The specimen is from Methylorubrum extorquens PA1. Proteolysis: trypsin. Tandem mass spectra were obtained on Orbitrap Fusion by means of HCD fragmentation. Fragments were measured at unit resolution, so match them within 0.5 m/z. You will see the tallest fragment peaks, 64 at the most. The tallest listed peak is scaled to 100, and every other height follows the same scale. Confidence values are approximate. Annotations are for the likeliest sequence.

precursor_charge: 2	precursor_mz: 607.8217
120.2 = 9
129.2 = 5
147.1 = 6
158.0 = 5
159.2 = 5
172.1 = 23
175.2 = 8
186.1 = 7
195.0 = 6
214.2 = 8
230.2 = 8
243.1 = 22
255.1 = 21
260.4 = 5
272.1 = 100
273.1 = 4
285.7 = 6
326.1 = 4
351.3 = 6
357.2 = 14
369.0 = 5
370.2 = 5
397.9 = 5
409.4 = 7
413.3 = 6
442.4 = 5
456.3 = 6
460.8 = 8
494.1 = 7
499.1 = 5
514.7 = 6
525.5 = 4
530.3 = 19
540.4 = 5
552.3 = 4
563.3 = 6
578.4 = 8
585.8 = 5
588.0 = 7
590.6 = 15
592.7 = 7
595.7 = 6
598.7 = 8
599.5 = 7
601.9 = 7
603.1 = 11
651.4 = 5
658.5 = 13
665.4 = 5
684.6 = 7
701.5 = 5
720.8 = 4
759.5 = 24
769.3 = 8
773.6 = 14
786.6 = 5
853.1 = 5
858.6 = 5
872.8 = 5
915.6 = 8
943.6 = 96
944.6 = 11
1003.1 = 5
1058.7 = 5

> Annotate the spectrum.
175.2 -> y1 +R, 272.1 -> y2 +P, 773.6 -> y6, 214.2 -> b2 +GR, 442.4 -> b4 +EV, 701.5 -> b6 +MQ, 943.6 -> b8 +IE, 326.1 -> b3-NH3, 186.1 -> a2, 915.6 -> a8, 598.7 -> precursor-H2O^2, 944.6 -> b8 13C

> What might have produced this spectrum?
GREVMQIEPR
Certainty: 99%

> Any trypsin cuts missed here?
1 missed, following R2.

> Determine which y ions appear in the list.
y1, y2 and y6.